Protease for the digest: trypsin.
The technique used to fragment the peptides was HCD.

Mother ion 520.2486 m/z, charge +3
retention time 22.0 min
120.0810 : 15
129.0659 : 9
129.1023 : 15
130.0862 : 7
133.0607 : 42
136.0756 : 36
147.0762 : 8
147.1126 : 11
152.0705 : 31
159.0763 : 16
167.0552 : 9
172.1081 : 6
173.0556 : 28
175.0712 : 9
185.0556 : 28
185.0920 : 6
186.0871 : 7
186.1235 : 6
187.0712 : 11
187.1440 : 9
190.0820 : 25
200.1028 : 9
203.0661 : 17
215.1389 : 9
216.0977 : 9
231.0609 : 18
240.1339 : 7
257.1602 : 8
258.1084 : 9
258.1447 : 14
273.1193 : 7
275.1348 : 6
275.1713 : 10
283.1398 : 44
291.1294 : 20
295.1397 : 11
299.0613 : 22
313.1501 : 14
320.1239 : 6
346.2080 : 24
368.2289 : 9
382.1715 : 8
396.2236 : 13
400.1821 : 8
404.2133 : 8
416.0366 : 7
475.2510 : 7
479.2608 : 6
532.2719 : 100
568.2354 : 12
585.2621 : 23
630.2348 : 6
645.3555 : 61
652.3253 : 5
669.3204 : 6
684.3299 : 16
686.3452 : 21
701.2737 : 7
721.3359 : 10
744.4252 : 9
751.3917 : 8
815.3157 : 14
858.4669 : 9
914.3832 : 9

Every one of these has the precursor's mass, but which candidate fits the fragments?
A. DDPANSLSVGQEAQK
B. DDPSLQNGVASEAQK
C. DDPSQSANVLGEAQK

Answer: C (DDPSQSANVLGEAQK).

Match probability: 99%
Fragment assignments: 147.1126 is y1; 275.1713 is y2; 346.2080 is y3; 475.2510 is y4; 532.2719 is y5; 645.3555 is y6; 744.4252 is y7; 858.4669 is y8; 231.0609 is b2; 630.2348 is b6; 701.2737 is b7; 815.3157 is b8; 914.3832 is b9; 129.1023 is y1-H2O; 130.0862 is y1-NH3; 257.1602 is y2-H2O; 258.1447 is y2-NH3; 203.0661 is a2; 258.1084 is int. GEA; 273.1193 is int. SAN; 295.1397 is int. PSQ-H2O; 313.1501 is int. PSQ; 400.1821 is int. PSQS; 585.2621 is int. PSQSAN